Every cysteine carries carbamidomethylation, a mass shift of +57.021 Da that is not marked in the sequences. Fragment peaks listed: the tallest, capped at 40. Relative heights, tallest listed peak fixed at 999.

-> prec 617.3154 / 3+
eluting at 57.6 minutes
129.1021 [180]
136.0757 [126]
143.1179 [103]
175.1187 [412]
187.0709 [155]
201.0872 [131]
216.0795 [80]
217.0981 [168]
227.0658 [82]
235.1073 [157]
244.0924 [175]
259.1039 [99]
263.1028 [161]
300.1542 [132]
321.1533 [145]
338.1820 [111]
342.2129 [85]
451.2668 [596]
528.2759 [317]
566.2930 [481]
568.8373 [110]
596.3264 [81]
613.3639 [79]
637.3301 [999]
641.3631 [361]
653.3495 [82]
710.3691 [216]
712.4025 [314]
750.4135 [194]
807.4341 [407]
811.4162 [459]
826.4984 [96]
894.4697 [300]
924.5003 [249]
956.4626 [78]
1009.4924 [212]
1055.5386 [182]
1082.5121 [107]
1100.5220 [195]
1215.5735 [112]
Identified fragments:
- y5, 637.3301
- y3, 451.2668
- y4, 566.2930
- y1, 175.1187
- y7, 807.4341
- b7, 641.3631
- b6, 528.2759
- b8, 712.4025
- y8, 894.4697
- y9, 1009.4924
- b12, 1100.5220
- y6, 750.4135
- internal GE, 187.0709
- y2-NH3, 321.1533
- internal GEL, 300.1542
- internal AE, 201.0872
- immonium Y, 136.0757
- y2, 338.1820
- b12-H2O, 1082.5121
- b4, 342.2129
- a7, 613.3639
- b10, 956.4626
Leading candidate: KAAAGELAEDSGLADLYR (almost certain, 99%)
PTMs: none
Theoretical neutral mass: 1848.9218 Da
Share of listed intensity explained: 68%
Cleavages seen: 13 of 17
Source protein: EF-hand domain-containing protein (DPMN_123039, A0A9D4GTP7)
Location: 111-128
Taxon: Dreissena polymorpha
Neutral mass: 1848.924 Da
Another precursor seems to contribute: FDSGNLCMITGGHNLGR [z=3] - b2 263.1028, y5 596.3264, y6 653.3495, y7 710.3691, y8 811.4162, y9 924.5003, y10 1055.5386, y11 1215.5735

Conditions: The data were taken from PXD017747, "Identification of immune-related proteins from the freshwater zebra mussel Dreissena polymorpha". Species: Dreissena polymorpha. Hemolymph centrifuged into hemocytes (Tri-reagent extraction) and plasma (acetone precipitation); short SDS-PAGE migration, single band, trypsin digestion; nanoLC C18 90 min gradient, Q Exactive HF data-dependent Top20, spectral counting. Proteins were digested with trypsin. The mass spectrometer used for acquisition was Q Exactive HF.